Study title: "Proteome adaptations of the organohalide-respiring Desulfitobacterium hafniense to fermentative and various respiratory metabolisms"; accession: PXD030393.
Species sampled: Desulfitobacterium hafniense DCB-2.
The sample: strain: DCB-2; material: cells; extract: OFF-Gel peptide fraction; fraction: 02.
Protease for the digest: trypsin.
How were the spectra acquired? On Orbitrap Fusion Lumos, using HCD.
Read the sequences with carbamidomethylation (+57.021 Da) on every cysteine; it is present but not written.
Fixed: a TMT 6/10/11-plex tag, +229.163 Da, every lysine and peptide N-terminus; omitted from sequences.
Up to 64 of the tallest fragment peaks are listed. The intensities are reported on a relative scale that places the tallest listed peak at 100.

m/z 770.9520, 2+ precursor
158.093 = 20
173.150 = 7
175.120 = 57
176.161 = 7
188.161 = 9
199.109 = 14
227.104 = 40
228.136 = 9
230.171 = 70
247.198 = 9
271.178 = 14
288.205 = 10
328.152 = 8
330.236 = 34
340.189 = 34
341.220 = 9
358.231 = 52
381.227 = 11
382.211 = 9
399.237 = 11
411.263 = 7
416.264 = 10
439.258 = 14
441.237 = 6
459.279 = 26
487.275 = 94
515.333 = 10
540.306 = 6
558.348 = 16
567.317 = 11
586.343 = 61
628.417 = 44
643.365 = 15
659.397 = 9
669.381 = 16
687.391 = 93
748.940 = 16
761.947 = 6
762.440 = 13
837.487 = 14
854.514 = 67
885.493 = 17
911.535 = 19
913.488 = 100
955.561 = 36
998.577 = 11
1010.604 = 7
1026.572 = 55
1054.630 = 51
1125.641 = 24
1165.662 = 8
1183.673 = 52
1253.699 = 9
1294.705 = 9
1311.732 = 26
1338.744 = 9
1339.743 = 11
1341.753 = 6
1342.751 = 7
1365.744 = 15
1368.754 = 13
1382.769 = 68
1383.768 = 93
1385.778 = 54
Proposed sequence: QEVTPELVQLR (prob. 99%)
Mass error: +4.6 ppm
Peak assignments:
158.093 = 20 "y1-NH3"
173.150 = 7 "none"
175.120 = 57 "y1"
176.161 = 7 "none"
188.161 = 9 "none"
199.109 = 14 "int(TP)"
227.104 = 40 "int(PE)"
228.136 = 9 "int(VQ)"
230.171 = 70 "whole tag"
247.198 = 9 "none"
271.178 = 14 "y2-NH3"
288.205 = 10 "y2"
328.152 = 8 "int(TPE)"
330.236 = 34 "a1"
340.189 = 34 "int(PEL)"
341.220 = 9 "int(LVQ)"
358.231 = 52 "b1"
381.227 = 11 "none"
382.211 = 9 "none"
399.237 = 11 "y3-NH3"
411.263 = 7 "none"
416.264 = 10 "y3"
439.258 = 14 "int(PELV)"
441.237 = 6 "int(TPEL)"
459.279 = 26 "a2"
487.275 = 94 "b2"
515.333 = 10 "y4"
540.306 = 6 "none"
558.348 = 16 "a3"
567.317 = 11 "int(PELVQ)"
586.343 = 61 "b3"
628.417 = 44 "y5"
643.365 = 15 "none"
659.397 = 9 "a4"
669.381 = 16 "b4-H2O"
687.391 = 93 "b4"
748.940 = 16 "none"
761.947 = 6 "parent-H2O++"
762.440 = 13 "parent-NH3++"
837.487 = 14 "y7-NH3"
854.514 = 67 "y7"
885.493 = 17 "a6"
911.535 = 19 "none"
913.488 = 100 "b6"
955.561 = 36 "y8"
998.577 = 11 "a7"
1010.604 = 7 "none"
1026.572 = 55 "b7"
1054.630 = 51 "y9"
1125.641 = 24 "b8"
1165.662 = 8 "y10-H2O"
1183.673 = 52 "y10"
1253.699 = 9 "b9"
1294.705 = 9 "none"
1311.732 = 26 "none"
1338.744 = 9 "none"
1339.743 = 11 "none"
1341.753 = 6 "none"
1342.751 = 7 "none"
1365.744 = 15 "none"
1368.754 = 13 "none"
1382.769 = 68 "none"
1383.768 = 93 "none"
1385.778 = 54 "none"